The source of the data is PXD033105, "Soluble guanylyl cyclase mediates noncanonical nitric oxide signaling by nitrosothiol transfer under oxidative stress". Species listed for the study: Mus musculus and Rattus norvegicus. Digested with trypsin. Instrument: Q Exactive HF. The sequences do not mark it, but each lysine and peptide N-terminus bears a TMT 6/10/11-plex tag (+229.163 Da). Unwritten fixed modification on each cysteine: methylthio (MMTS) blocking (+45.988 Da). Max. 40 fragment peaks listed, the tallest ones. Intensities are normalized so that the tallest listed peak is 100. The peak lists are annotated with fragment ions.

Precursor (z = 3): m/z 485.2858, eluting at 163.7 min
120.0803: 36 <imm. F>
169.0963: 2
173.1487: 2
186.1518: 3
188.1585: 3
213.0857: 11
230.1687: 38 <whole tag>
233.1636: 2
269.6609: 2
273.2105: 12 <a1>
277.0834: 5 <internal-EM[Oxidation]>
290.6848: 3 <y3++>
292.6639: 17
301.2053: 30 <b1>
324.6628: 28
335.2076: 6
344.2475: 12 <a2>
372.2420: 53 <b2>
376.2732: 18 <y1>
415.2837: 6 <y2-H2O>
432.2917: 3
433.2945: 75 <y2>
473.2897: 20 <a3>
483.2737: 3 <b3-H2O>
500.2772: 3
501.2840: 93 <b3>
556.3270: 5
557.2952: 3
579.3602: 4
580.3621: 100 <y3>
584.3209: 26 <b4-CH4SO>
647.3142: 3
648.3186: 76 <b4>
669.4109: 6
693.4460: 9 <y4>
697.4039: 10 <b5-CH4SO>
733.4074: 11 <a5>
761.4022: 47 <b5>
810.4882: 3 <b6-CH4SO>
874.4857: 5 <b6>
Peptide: AAEM[Oxidation]LLFGK, 99%
Cleavages seen: 8 of 8
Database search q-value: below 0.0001